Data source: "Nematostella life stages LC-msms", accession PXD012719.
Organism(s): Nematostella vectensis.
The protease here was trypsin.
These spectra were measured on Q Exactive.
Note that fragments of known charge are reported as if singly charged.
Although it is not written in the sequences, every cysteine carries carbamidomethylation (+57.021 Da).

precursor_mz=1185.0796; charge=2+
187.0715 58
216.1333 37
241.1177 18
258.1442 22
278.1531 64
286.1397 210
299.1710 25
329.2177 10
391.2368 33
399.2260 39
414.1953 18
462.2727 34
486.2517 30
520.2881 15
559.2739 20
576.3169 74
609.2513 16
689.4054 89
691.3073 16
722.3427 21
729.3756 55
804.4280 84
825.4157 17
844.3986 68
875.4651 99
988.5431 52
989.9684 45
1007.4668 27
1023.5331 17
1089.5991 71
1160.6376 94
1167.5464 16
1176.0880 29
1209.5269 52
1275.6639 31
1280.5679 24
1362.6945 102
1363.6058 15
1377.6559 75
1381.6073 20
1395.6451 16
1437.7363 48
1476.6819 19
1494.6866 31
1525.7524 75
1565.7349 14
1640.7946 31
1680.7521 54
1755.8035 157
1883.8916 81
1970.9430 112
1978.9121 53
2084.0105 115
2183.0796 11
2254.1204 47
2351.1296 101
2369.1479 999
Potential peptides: {"DAVLSKDDYSDATLADINALMK": "99%"}
Monoisotopic mass: 2368.1468 Da
Precursor error: -0.9 ppm
Backbone bonds with an ion: 20 of 21
Order not shown by the fragments: M21-K22
Labelled peaks: 2369.1479: p, 286.1397: b3, 1755.8035: y16, 2084.0105: y19, 1970.9430: y18, 1362.6945: y13, 875.4651: y8, 1160.6376: y11, 689.4054: y6, 804.4280: y7, 1883.8916: y17, 1525.7524: y14, 576.3169: y5, 1089.5991: y10, 844.3986: b8, 278.1531: y2, 187.0715: b2, 729.3756: b7, 1680.7521: b16, 1978.9121: b19, 1209.5269: b11, 988.5431: y9, 2254.1204: y21, 989.9684: b19²⁺, 399.2260: b4, 216.1333: int SK, 462.2727: y4, 391.2368: y3, 1275.6639: y12, 1640.7946: y15, 1494.6866: b14, 486.2517: b5, 1176.0880: p-H2O²⁺, 1007.4668: b9, 299.1710: int INA, 1280.5679: b12, 258.1442: a3, 1381.6073: b13, 1476.6819: b14-H2O, 414.1953: int ADIN, 691.3073: b13²⁺, 1363.6058: b13-H2O, 1565.7349: b15, 2183.0796: y20, 329.2177: int LSK